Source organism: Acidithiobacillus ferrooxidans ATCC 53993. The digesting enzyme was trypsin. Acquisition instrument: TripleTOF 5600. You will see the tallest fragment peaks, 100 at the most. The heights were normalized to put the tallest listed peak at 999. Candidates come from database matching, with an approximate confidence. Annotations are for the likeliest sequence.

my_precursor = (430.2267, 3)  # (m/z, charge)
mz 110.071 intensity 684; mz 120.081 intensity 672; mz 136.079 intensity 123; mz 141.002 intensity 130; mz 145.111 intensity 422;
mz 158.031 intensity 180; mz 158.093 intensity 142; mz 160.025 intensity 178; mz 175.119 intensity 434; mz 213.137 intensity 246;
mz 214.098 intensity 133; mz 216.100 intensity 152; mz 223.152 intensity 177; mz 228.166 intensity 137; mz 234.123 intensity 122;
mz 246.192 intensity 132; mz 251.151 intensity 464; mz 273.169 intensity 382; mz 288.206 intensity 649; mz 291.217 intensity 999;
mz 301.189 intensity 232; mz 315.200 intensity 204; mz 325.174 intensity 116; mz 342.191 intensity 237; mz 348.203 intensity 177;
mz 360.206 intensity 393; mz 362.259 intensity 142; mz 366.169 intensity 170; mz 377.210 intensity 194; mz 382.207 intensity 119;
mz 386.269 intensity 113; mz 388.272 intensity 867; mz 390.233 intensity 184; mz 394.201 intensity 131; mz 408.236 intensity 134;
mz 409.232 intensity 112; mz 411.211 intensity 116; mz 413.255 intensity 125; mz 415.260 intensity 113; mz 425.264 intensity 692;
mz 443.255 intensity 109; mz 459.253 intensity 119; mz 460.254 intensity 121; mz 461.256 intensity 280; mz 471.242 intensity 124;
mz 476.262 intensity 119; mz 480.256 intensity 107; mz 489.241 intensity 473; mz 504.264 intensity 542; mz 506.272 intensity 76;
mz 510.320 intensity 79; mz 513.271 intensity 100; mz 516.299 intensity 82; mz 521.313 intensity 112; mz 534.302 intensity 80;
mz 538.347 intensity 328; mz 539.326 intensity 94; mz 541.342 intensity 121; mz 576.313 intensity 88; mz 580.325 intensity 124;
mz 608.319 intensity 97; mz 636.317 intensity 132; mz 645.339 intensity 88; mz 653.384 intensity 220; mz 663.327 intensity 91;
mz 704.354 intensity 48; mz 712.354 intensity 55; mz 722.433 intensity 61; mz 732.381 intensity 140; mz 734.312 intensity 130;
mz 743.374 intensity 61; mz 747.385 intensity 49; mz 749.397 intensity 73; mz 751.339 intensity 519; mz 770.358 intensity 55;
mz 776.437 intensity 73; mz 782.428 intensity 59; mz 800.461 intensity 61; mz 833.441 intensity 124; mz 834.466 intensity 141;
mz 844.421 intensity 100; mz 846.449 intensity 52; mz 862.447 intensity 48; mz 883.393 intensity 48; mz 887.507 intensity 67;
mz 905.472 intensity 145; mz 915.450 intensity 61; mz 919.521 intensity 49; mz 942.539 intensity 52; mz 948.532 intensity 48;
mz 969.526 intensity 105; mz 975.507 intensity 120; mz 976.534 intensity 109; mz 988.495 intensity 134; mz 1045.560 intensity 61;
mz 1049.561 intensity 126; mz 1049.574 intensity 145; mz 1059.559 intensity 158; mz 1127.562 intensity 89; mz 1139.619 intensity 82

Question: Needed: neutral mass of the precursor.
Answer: 1287.658 Da, i.e. (m/z − 1.00728) × 3.

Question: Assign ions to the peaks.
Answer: {"175.119": "y1 +R", "288.206": "y2 +L", "425.264": "y3 +H", "213.137": "y3^2", "538.347": "y4 +L", "653.384": "y5 +D", "800.461": "y6 +F", "273.169": "b1 +[iTRAQ4plex]-Q", "360.206": "b2 +S", "489.241": "b3 +E", "636.317": "b4 +F", "751.339": "b5 +D", "158.093": "y1-NH3", "408.236": "y3-NH3", "521.313": "y4-NH3", "782.428": "y6-H2O", "342.191": "b2-H2O", "471.242": "b3-H2O", "734.312": "b5-NH3", "461.256": "a3", "608.319": "a4", "110.071": "imm. H", "120.081": "imm. F", "145.111": "whole tag"}

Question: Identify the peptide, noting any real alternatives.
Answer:
#1 [iTRAQ4plex]-QSEFDLHLR - firm, 99%

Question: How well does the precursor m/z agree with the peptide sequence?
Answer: The calculated m/z comes out at 430.2304, for an error of -8.6 ppm.

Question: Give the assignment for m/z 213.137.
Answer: Peak at m/z 213.137, assigned y3^2: the last 3 residues (HLR), charge 2+.

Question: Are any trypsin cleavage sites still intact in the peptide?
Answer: None present.

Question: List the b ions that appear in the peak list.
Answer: b1, b2, b3, b4 and b5.